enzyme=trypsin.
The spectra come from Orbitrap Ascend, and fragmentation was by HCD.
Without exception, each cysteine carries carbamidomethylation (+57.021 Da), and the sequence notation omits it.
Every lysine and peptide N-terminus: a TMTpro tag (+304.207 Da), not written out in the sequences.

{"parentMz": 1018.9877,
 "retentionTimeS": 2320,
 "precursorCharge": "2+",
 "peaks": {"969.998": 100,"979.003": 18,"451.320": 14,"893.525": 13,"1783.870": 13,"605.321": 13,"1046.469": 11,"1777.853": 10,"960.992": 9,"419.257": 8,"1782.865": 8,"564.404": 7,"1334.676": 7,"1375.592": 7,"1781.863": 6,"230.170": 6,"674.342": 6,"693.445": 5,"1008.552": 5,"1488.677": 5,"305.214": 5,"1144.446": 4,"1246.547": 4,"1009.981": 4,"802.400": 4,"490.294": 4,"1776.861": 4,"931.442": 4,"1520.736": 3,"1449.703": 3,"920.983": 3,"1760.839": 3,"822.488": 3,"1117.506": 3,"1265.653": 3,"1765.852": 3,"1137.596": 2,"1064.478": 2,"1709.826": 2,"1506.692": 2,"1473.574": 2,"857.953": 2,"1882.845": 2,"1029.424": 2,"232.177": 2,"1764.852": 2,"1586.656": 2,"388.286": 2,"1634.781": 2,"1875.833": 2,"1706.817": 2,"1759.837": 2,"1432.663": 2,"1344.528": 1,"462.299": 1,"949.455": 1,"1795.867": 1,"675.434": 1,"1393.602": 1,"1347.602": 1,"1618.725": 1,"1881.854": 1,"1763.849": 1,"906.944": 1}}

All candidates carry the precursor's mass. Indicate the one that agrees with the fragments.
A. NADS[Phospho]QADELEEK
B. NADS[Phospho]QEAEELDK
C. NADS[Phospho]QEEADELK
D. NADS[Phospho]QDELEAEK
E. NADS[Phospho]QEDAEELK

E, i.e. NADS[Phospho]QEDAEELK.

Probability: 99%
Ion assignments:
| m/z | ion |
|---|---|
| 305.214 | intact tag |
| 419.257 | b1 |
| 451.320 | y1 |
| 462.299 | a2 |
| 490.294 | b2 |
| 564.404 | y2 |
| 605.321 | b3 |
| 674.342 | b4-H3PO4 |
| 675.434 | y3-H2O |
| 693.445 | y3 |
| 802.400 | b5-H3PO4 |
| 822.488 | y4 |
| 893.525 | y5 |
| 931.442 | b6-H3PO4 |
| 969.998 | precursor-H3PO4^2 |
| 1008.552 | y6 |
| 1009.981 | precursor-H2O^2 |
| 1029.424 | b6 |
| 1046.469 | b7-H3PO4 |
| 1117.506 | b8-H3PO4 |
| 1137.596 | y7 |
| 1144.446 | b7 |
| 1246.547 | b9-H3PO4 |
| 1265.653 | y8 |
| 1334.676 | y9-H3PO4 |
| 1344.528 | b9 |
| 1375.592 | b10-H3PO4 |
| 1432.663 | y9 |
| 1449.703 | y10-H3PO4 |
| 1473.574 | b10 |
| 1488.677 | b11-H3PO4 |
| 1520.736 | y11-H3PO4 |
| 1586.656 | b11 |
| 1618.725 | y11 |